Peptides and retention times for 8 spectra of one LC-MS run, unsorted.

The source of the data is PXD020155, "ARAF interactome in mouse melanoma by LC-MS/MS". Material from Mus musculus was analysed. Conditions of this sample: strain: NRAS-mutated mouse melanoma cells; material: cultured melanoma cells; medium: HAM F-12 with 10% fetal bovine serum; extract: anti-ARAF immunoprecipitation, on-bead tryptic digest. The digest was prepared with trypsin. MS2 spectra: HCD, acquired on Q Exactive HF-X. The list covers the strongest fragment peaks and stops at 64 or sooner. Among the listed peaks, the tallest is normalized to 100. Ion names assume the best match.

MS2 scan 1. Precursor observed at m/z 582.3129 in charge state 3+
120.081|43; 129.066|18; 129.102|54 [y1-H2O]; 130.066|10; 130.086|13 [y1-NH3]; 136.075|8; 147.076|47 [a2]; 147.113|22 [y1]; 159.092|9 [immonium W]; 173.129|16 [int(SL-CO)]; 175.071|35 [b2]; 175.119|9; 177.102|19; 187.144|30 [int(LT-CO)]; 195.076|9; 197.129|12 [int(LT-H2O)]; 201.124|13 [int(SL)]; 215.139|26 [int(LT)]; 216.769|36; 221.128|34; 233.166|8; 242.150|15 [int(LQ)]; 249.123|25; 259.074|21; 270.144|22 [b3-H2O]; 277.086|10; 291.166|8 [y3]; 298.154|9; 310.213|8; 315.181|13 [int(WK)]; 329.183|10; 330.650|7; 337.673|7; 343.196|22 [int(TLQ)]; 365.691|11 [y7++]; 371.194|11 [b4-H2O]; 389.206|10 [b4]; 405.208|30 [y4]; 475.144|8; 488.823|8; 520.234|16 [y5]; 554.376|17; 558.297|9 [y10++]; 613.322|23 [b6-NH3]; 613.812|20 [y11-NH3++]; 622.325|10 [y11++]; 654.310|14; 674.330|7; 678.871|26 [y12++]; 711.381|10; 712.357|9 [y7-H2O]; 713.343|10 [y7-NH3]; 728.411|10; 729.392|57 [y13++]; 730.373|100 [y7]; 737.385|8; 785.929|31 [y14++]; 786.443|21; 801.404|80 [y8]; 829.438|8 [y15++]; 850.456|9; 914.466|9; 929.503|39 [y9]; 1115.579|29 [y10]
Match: SSLTLQWKAPIDNGSK, probability 99%
Elution time: 57.3 minutes

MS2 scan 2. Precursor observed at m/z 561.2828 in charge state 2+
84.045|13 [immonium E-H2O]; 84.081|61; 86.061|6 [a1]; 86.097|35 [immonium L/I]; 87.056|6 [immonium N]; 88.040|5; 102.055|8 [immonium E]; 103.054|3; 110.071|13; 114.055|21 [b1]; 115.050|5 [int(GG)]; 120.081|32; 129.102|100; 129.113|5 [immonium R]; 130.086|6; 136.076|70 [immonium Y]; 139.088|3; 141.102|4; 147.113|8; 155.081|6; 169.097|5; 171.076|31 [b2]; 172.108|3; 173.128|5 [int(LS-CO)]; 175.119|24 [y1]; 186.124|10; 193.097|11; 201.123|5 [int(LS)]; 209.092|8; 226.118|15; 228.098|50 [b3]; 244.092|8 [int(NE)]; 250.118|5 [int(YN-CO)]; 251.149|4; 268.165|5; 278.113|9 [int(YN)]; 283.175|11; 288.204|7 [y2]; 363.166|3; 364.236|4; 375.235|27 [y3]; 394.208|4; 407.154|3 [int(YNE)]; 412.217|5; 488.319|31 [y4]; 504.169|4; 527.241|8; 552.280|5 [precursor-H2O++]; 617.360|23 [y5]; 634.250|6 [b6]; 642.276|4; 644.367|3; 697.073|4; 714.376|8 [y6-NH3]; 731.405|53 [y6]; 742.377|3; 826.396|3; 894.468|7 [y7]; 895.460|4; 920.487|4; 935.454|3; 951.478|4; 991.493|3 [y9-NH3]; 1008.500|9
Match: (+42.01)-AGGYNELSIR, probability 99%
Elution time: 63.8 minutes

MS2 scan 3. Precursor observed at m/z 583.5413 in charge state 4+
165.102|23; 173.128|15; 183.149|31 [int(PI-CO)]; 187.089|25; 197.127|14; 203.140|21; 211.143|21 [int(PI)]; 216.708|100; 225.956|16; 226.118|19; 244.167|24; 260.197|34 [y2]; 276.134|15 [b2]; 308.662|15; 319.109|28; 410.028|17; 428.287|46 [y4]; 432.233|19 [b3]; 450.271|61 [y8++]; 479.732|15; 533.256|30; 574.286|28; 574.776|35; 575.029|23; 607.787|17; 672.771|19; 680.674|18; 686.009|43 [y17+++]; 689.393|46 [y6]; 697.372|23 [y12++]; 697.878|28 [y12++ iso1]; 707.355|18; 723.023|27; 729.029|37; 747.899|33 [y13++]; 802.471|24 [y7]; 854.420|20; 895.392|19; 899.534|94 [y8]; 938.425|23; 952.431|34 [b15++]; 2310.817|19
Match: FQREM(+15.99)ETLEDHPIFNPAIK, probability 99%
Elution time: 53.7 minutes

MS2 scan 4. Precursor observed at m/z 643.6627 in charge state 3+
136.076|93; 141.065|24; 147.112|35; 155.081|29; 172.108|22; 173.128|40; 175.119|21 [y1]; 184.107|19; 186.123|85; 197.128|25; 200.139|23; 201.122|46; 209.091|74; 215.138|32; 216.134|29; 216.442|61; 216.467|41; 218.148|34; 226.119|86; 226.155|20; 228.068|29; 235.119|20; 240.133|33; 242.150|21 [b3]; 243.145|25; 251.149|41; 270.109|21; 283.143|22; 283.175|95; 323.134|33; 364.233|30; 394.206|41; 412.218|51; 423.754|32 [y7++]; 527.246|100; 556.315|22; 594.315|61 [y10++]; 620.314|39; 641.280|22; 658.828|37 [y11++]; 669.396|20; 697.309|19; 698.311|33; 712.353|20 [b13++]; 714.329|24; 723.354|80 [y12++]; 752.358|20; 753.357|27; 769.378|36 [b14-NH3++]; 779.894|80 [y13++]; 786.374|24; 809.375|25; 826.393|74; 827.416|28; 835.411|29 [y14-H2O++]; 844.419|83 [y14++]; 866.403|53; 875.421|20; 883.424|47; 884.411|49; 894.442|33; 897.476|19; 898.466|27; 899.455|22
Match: AAVELEEPEDARIMLSR, probability 99%
Elution time: 62.8 minutes

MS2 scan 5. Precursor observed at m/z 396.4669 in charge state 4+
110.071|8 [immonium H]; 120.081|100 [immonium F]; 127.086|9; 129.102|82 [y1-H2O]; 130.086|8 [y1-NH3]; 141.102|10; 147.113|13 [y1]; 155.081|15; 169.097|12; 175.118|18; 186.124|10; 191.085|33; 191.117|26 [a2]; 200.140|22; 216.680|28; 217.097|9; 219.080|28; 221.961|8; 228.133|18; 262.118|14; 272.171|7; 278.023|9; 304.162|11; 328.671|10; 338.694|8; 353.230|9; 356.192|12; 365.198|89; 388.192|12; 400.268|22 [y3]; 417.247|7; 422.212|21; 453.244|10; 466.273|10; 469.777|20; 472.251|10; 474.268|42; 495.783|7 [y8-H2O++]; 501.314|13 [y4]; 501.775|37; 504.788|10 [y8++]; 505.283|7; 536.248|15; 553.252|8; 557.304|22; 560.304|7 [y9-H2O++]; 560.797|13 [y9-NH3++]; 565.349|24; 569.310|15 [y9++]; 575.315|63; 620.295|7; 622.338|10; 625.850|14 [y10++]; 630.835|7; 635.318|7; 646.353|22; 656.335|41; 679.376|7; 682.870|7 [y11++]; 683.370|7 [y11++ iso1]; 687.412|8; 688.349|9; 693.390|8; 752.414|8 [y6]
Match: AFNLEKQNHTPRK, probability 99%
Elution time: 20.5 minutes

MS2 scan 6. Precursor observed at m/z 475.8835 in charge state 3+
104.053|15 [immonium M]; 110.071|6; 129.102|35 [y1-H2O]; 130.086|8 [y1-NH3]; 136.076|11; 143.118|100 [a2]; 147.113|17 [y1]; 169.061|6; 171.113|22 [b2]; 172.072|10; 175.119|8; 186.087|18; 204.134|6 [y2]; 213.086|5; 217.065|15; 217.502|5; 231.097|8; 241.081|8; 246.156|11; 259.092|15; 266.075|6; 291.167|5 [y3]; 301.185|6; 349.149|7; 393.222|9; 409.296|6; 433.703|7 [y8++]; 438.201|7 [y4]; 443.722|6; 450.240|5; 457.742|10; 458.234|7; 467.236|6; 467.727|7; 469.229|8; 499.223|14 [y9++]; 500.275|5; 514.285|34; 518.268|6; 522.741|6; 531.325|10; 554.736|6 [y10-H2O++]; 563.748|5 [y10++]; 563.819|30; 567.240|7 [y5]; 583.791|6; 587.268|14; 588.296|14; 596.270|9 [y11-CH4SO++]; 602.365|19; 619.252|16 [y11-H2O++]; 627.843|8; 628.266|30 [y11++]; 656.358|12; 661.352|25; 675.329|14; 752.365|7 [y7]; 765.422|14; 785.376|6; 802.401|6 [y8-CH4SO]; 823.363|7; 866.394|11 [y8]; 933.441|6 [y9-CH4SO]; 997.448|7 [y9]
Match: AVEEMNGKEM(+15.99)SGK, probability 99%
Elution time: 18.3 minutes

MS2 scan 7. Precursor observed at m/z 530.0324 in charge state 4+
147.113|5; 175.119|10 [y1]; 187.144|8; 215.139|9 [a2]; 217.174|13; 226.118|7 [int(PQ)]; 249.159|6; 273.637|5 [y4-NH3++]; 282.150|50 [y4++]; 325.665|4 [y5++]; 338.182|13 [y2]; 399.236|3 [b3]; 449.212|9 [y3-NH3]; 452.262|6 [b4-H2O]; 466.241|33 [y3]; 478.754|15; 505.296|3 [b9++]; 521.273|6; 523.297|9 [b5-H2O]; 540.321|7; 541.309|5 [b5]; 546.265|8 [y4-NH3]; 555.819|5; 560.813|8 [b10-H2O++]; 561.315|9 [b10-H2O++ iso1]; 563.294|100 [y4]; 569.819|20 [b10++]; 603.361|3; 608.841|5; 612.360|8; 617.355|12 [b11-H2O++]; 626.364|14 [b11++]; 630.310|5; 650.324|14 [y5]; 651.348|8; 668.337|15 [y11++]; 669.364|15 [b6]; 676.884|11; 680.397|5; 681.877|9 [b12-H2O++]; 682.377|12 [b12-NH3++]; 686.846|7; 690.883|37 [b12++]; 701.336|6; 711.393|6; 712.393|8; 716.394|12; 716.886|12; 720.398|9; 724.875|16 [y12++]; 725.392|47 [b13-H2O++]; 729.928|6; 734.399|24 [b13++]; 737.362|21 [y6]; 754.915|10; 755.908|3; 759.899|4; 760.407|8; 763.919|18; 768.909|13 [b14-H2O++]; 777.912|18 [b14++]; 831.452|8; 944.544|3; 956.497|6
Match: ELRAAQLAREIESSPQYR, probability 99%
Elution time: 53.6 minutes

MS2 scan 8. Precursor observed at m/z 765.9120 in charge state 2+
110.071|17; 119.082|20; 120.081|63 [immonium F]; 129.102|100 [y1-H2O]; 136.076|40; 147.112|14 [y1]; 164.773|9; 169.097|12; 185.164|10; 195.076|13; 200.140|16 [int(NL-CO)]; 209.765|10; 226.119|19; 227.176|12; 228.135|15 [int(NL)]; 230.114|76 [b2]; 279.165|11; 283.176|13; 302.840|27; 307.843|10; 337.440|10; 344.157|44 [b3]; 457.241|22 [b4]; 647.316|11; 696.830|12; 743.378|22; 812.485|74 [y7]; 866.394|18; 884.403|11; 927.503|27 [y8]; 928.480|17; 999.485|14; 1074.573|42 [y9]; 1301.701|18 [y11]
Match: TQNLFDPEVVQIK, probability 99%
Elution time: 72.6 minutes